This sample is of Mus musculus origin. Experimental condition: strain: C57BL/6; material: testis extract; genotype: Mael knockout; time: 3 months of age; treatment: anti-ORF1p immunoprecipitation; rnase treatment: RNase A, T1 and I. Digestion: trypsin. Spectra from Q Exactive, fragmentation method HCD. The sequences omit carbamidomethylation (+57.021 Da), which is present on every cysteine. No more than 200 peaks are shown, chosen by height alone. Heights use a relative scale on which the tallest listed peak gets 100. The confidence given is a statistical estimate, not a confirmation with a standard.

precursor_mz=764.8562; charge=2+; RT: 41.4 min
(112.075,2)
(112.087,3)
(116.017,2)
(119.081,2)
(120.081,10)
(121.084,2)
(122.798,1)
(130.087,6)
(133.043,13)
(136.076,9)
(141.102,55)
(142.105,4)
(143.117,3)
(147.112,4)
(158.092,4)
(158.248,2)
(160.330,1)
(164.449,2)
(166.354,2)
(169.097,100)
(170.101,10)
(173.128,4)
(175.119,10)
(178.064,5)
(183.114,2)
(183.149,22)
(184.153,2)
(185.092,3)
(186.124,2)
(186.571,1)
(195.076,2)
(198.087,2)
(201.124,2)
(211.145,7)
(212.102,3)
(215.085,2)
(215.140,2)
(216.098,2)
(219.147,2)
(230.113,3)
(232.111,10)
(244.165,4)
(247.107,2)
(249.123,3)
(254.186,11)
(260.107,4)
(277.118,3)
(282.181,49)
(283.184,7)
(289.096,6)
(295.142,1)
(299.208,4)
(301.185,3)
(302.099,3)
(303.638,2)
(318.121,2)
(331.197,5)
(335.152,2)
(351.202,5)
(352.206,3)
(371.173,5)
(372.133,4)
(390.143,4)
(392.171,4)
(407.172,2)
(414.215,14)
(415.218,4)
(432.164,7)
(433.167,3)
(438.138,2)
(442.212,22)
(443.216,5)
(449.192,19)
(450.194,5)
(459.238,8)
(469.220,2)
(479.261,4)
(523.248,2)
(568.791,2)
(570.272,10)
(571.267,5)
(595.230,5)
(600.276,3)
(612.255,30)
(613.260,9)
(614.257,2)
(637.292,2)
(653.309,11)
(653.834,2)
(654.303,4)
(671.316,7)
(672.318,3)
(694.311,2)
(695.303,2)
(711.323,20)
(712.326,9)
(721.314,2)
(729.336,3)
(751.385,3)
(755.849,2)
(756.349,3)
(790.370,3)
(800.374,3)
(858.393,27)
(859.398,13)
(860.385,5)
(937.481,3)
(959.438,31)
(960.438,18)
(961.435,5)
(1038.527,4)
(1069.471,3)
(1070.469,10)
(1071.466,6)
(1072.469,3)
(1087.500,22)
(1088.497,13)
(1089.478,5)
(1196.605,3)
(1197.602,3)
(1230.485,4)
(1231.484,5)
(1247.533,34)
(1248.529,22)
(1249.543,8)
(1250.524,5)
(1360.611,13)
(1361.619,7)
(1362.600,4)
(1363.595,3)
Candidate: unidentified